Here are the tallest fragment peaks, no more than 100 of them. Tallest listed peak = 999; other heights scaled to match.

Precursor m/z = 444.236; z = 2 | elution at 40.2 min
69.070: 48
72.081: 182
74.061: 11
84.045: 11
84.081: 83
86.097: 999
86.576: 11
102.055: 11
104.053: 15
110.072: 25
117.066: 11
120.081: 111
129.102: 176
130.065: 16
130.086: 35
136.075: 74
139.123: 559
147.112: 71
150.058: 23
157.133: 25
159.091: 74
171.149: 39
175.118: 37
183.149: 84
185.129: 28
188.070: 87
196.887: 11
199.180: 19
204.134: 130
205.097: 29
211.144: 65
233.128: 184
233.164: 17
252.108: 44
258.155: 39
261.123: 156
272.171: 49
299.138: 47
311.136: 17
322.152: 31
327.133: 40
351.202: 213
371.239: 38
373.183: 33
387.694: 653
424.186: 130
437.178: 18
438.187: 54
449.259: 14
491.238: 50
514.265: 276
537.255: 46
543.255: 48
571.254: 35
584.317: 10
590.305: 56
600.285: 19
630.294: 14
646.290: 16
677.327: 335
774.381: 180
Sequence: IPYYFGK (confidence 0.99)
Molecular formula: C46H62N8O10
Calculated mass: 886.4589 Da
Protein match: Leukotriene A(4) hydrolase (SMACR_06601, A0A8S9A0U2)
Specificity: one end was not made by the enzyme
What each peak is:
- 84.081: imm. K-NH3
- 86.097: imm. L/I
- 120.081: imm. F
- 129.102: y1-H2O
- 130.086: y1-NH3
- 136.075: imm. Y
- 147.112: y1
- 183.149: a2
- 204.134: y2
- 205.097: int(FG)
- 211.144: b2
- 233.128: int(PY-CO)
- 261.123: int(PY)
- 299.138: int(YY-CO)
- 311.136: int(YF)
- 327.133: int(YY)
- 351.202: y3
- 387.694: y6(2+)
- 424.186: int(PYY)
- 514.265: y4
- 571.254: int(PYYF)
- 677.327: y5
- 774.381: y6

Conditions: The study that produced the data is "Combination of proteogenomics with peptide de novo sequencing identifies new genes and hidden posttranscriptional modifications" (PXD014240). Sample: Sordaria macrospora. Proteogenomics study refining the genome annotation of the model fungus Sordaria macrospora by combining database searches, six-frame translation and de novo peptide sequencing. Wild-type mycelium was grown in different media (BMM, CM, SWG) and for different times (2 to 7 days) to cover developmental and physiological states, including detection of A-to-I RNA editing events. Experimental condition: strain: R19027 (wild type); genotype: wild type; genome: PRJNA391581; material: mycelium; time: 7 days; medium: BMM liquid medium; method: trypsin digestion, pH 8. The protease here was trypsin.